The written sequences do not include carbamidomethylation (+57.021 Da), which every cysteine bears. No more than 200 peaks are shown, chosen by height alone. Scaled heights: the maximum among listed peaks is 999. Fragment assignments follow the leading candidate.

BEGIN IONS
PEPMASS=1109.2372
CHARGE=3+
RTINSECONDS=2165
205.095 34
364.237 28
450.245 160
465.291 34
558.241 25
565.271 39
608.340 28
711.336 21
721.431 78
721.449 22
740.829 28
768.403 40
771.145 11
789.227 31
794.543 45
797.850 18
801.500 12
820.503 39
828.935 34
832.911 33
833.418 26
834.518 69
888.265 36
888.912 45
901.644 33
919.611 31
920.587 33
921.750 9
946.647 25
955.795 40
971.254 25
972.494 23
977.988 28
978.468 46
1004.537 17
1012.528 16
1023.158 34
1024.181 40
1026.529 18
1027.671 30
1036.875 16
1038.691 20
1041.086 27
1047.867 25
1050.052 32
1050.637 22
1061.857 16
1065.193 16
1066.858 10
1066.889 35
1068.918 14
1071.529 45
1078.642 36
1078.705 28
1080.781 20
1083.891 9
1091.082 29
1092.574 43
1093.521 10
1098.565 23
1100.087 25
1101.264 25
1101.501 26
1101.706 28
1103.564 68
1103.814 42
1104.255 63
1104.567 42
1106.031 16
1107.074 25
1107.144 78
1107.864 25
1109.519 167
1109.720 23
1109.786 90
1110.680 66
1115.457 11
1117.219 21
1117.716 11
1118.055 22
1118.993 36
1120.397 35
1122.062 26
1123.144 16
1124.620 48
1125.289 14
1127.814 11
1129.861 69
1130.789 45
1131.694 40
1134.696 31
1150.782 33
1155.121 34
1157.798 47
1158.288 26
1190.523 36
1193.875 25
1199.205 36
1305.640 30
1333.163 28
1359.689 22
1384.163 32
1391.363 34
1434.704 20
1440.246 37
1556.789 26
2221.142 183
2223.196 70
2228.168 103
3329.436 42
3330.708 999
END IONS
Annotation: 450.245 (y4), 465.291 (b8-H2O++), 565.271 (y5), 608.340 (b5), 721.431 (b6), 832.911 (y15++), 833.418 (y15++ iso1), 834.518 (b7), 972.494 (y9-NH3), 1012.528 (b17++), 1103.564 (y10), 1104.567 (y10 iso1), 1359.689 (y24++)
First choice: KQLTHLLIYNNGEHPHQAQNPEVVDFAGR, probability 0.90
Mods: none; Formula: C147H225N45O44; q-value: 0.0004; Protein: Large ribosomal subunit protein uL13 (rplM, A0A0H3C7X8); Protein positions: 121-149; Observed mass: 3324.690 Da; Order not fixed by the main ion series: K1-H5, I8-H14, P15-Q17, A18-Q19, N20-V24, F26-R29

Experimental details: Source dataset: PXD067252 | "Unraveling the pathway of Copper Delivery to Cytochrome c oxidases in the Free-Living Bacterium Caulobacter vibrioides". The sample under study is from Caulobacter vibrioides NA1000. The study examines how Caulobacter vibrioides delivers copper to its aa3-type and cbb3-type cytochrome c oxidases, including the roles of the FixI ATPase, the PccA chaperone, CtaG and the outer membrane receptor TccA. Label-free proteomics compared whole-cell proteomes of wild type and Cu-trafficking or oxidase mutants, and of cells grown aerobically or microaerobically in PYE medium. The sample: strain: NA1000; material: whole cells. Proteins were subjected to digestion with trypsin. The mass spectrometer was timsTOF Pro.